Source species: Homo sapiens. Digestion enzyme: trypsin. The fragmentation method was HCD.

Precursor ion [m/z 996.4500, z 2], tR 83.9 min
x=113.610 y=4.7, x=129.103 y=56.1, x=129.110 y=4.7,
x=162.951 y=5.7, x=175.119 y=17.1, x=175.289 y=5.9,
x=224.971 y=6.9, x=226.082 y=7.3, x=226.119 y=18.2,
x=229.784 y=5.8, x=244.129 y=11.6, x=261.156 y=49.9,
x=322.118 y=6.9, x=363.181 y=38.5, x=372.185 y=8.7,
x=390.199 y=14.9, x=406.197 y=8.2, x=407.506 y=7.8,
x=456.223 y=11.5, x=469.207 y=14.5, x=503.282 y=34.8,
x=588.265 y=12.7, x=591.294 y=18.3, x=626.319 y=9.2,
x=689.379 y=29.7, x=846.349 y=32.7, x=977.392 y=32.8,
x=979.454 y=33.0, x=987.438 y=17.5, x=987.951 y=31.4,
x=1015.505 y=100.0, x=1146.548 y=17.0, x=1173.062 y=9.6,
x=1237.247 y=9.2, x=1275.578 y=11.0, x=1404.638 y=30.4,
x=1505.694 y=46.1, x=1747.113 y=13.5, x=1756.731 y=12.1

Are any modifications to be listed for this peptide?
No, none.

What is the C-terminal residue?
K = lysine.

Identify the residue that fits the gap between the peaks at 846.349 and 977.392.
Measured gap 131.043 versus residue mass 131.040: a match to methionine (M).

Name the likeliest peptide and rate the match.
1. ENDKTEEMPNDSVLENK, almost certain, 99%

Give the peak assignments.
261.156 y2
390.199 y3
503.282 y4
689.379 y6
1015.505 y9
1146.548 y10
1275.578 y11
1404.638 y12
1505.694 y13
588.265 b5
846.349 b7
977.392 b8
129.103 y1-H2O
244.129 y2-NH3
372.185 y3-H2O
226.082 b2-H2O
469.207 b4-H2O
987.438 parent-H2O(2+)
626.319 internal-PNDSVL

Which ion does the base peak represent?
The peak at m/z 1015.505 is the ion y9, which here means the last 9 residues (PNDSVLENK), charge 1+.

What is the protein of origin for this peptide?
Nuclear autoantigenic sperm protein (NASP, P49321), residues 486 to 502.

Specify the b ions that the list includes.
b5, b7 and b8.